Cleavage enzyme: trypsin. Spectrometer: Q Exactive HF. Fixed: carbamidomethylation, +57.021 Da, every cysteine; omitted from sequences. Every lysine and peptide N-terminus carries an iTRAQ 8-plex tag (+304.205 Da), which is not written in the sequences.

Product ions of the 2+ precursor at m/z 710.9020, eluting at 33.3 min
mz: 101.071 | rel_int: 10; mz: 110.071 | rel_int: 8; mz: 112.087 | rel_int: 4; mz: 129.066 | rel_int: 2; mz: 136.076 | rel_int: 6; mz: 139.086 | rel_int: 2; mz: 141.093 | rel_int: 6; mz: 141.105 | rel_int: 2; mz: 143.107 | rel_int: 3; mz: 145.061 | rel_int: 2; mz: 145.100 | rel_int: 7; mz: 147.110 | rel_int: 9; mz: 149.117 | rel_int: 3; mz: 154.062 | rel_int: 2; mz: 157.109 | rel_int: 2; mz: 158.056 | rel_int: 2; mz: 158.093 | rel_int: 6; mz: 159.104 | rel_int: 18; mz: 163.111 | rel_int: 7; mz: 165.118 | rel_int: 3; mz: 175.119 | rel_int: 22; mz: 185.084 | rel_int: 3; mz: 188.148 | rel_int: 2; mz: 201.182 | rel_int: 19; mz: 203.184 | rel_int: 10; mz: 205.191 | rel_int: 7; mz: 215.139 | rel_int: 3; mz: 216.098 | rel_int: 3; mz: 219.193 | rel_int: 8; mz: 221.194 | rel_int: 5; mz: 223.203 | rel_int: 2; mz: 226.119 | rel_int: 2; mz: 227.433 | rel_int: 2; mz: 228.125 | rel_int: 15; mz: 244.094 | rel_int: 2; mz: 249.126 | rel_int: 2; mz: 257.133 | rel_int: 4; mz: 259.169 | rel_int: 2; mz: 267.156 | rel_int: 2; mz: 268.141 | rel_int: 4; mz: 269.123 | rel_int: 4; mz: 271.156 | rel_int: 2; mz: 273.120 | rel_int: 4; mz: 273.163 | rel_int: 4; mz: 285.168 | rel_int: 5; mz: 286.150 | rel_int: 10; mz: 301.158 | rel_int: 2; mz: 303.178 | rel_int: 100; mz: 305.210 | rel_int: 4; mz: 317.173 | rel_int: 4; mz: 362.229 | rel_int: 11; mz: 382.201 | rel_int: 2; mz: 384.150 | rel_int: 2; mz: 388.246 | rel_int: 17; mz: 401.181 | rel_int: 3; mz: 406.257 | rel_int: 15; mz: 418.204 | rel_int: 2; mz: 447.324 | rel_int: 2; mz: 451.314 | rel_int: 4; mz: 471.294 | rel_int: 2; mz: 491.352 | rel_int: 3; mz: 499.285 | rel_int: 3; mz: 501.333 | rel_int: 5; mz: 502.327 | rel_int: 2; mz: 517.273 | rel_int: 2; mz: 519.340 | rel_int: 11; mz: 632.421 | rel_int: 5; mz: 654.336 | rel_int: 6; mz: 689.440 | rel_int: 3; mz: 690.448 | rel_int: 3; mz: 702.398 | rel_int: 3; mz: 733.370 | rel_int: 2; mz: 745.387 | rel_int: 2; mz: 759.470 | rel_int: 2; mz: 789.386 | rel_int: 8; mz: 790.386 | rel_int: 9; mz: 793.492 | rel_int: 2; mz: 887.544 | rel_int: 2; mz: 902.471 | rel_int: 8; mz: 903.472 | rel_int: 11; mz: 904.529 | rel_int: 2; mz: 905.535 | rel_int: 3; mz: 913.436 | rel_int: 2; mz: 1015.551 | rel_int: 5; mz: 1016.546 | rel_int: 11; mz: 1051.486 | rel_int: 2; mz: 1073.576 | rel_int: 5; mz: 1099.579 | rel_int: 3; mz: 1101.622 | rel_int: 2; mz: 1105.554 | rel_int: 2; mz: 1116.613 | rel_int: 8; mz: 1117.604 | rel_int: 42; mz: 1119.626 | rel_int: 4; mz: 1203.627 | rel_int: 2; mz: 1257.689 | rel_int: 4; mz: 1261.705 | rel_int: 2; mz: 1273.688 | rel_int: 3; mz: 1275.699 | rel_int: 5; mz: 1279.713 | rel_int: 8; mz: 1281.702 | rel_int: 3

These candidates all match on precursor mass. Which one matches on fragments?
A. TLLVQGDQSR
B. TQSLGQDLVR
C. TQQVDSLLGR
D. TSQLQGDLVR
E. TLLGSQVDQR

Answer E: TLLGSQVDQR.

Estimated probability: 99%
Ions assigned:
  101.071 immonium Q
  112.087 immonium R-NH3
  157.109 y1-H2O
  158.093 y1-NH3
  175.119 y1
  273.120 int GSQ
  285.168 y2-H2O
  286.150 y2-NH3
  303.178 y2
  305.210 whole tag
  401.181 y3-NH3
  406.257 b1
  418.204 y3
  491.352 a2
  501.333 b2-H2O
  517.273 y4
  519.340 b2
  632.421 b3
  689.440 b4
  702.398 prec-NH3^2
  789.386 y7
  902.471 y8
  904.529 b6
  1015.551 y9
  1101.622 b8-NH3